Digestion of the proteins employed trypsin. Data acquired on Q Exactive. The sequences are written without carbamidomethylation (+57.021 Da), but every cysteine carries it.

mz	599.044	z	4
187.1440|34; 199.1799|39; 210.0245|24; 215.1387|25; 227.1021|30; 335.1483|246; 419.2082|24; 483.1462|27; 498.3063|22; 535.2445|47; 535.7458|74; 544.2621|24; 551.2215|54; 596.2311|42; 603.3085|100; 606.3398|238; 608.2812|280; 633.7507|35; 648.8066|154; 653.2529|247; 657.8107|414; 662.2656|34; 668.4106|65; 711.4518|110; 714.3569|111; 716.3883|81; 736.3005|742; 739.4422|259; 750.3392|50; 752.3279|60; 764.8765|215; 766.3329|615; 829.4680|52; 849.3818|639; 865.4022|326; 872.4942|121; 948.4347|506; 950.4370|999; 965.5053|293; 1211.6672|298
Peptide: GLDDHDLVTLVGAHTIGQTDCR
Estimated probability: 99%
PTMs: only the fixed ones; Molecular formula: C99H161N31O36S; Calculated mass: 2392.1441 Da; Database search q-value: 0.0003
Labelled peaks: int. TL-CO 187.14 | int. TL 215.14 | y2 335.15 | int. DDHD 483.15 | y9-H2O^2 535.24 | y4 551.22 | y11^2 608.28 | y12-H2O^2 648.81 | b6 653.25 | y12^2 657.81 | y13^2 714.36 | y6 736.30 | y14^2 764.88 | b7 766.33 | y7 849.38 | b8 865.40 | b9-H2O 948.43 | y8 950.44